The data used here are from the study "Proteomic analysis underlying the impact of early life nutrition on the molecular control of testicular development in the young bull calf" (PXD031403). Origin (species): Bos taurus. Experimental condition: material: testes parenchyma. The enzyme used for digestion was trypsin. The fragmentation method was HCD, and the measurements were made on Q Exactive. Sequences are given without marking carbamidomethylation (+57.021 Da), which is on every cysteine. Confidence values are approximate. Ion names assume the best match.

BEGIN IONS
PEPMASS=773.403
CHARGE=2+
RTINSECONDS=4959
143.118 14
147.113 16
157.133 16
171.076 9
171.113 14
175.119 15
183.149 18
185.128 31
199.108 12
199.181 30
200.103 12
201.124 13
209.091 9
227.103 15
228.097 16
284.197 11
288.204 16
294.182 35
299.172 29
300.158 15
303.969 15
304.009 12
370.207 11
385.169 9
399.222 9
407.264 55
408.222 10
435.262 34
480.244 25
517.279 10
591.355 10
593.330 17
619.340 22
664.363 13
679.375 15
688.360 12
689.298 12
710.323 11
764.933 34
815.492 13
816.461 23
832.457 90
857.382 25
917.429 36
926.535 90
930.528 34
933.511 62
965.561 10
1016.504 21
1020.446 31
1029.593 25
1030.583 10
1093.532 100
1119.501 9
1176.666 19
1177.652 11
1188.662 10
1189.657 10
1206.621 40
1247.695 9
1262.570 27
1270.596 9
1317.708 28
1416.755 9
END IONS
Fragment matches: 147.113 is y1 | 480.244 is y4 | 593.330 is y5 | 664.363 is y6 | 832.457 is y8 | 933.511 is y9 | 1093.532 is y10 | 1206.621 is y11 | 1416.755 is y13 | 227.103 is b2 | 408.222 is y8-NH3^2 | 209.091 is b2-H2O | 435.262 is b4-H2O | 199.108 is a2
Call: EPIICTPAALGFEK (confidence 0.98)
Mods: only the fixed ones; Formula: C70H112N16O21S; Calculated mass: 1544.7909 Da; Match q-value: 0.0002; Protein match: Gem-associated protein 5 (GEMIN5, E1BJG3); Taxon: Bos taurus; Observed mass: 1544.791 Da; Residues whose order the peaks leave open: P7-A8, G11-E13
Probable second peptide in the scan: AVQAFVDGSAIQVLK (2+, m/z 773.44): 171.113 is b2 | 299.172 is b3 | 370.207 is b4 | 517.279 is b5 | 930.528 is y9 | 1029.593 is y10 | 1176.666 is y11 | 1247.695 is y12